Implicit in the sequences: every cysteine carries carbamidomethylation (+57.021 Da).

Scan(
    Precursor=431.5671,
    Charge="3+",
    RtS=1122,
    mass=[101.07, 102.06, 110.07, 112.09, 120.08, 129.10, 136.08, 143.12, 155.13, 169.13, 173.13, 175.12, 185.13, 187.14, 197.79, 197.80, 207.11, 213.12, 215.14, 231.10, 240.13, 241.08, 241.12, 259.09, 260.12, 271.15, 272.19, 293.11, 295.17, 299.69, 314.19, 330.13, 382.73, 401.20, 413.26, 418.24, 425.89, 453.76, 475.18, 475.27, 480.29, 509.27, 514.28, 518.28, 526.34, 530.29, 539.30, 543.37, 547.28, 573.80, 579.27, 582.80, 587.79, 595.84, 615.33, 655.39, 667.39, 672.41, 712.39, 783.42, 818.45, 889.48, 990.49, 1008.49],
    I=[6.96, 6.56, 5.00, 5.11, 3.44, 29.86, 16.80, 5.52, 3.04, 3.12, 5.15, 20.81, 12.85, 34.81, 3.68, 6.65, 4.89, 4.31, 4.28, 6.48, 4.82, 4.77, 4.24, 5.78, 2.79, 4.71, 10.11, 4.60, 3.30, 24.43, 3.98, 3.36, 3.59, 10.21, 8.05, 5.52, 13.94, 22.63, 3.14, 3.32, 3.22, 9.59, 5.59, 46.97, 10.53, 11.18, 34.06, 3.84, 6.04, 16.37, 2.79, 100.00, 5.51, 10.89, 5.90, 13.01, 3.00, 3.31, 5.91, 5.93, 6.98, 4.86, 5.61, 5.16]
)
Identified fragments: 175.12 (y1 +R) | 543.37 (y4 +LVR) | 272.19 (y4(2+)) | 672.41 (y5 +E) | 418.24 (y6(2+) +Y) | 453.76 (y7(2+) +A) | 518.28 (y8(2+) +E) | 582.80 (y9(2+) +E) | 314.19 (y2-NH3) | 413.26 (y3-NH3) | 526.34 (y4-NH3) | 655.39 (y5-NH3) | 818.45 (y6-NH3) | 889.48 (y7-NH3) | 509.27 (y8-H2O(2+)) | 573.80 (y9-H2O(2+)) | 240.13 (b2-H2O) | 241.12 (b2-NH3) | 425.89 (p-NH3(3+)) | 231.10 (int(EE-CO)) | 241.08 (int(EE-H2O)) | 259.09 (int(EE)) | 293.11 (int(YE)) | 330.13 (int(EEA)) | 102.06 (Imm-E) | 112.09 (Imm-R-NH3) | 136.08 (Imm-Y)
Rank 1: KEEAYELVRR (99%)
Calculated mass: 1291.6884 Da | Precursor error: -6.9 ppm | Share of listed intensity explained: 55% | Taxon: Homo sapiens | Neutral mass: 1291.679 Da

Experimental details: Source organism: Homo sapiens. The sample: strain: HEK293; material: cells; extract: total proteome; method: SILAC labelling; fraction: 02. Digestion was done with trypsin. For these spectra the fragmentation method was HCD.